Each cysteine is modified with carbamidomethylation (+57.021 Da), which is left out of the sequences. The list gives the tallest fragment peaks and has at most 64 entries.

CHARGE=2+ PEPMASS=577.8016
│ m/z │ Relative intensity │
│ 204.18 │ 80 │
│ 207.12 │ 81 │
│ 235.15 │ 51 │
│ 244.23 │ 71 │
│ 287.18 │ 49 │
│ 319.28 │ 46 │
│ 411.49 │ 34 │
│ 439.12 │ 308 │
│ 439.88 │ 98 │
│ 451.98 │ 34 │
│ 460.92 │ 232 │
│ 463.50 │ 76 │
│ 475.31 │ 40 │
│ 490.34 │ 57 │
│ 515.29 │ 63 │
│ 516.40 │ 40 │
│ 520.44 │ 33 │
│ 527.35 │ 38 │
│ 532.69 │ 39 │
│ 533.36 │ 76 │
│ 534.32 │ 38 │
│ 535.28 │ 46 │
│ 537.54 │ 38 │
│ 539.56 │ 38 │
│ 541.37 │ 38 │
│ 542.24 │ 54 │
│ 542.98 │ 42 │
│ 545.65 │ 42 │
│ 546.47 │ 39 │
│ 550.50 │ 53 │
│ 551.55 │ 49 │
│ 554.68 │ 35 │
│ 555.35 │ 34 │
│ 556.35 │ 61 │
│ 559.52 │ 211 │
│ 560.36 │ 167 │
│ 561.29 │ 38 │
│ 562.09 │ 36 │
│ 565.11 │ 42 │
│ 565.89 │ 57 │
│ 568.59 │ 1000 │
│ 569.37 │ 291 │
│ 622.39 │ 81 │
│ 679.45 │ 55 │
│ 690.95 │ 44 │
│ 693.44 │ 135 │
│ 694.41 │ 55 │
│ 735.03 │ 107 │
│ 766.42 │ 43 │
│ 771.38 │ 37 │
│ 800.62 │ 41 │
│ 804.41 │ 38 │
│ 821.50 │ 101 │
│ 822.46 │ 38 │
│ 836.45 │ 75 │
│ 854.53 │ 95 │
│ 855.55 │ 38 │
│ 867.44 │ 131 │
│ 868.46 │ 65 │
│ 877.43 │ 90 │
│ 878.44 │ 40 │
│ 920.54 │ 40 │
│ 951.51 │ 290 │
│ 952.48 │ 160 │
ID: SFVQAFRDGK
Conf.: 0.99
Modifications: none
Elemental formula: C52H79N15O15
Explained intensity: 46%
Cleavages seen: 7 of 9
Residues whose order the peaks leave open: S1-F2, G9-K10
Marked peaks:
| m/z | ion |
|---|---|
| 204.18 | y2+ |
| 319.28 | y3+ |
| 475.31 | y4+ |
| 622.39 | y5+ |
| 693.44 | y6+ |
| 821.50 | y7+ |
| 920.54 | y8+ |
| 460.92 | y8++ |
| 235.15 | b2+ |
| 533.36 | b5+ |
| 836.45 | b7+ |
| 951.51 | b8+ |
| 804.41 | y7-NH3+ |
| 515.29 | b5-H2O+ |
| 207.12 | a2+ |
| 568.59 | precursor-H2O++ |
| 694.41 | y6+ 13C |
| 822.46 | y7+ 13C |
| 952.48 | b8+ 13C |

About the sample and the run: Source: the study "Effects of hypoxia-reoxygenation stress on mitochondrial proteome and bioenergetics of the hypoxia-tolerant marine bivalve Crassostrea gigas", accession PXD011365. The sample analysed here came from Magallana gigas. Protease for the digest: trypsin. Fragments were measured at unit resolution, so match them within 0.5 m/z.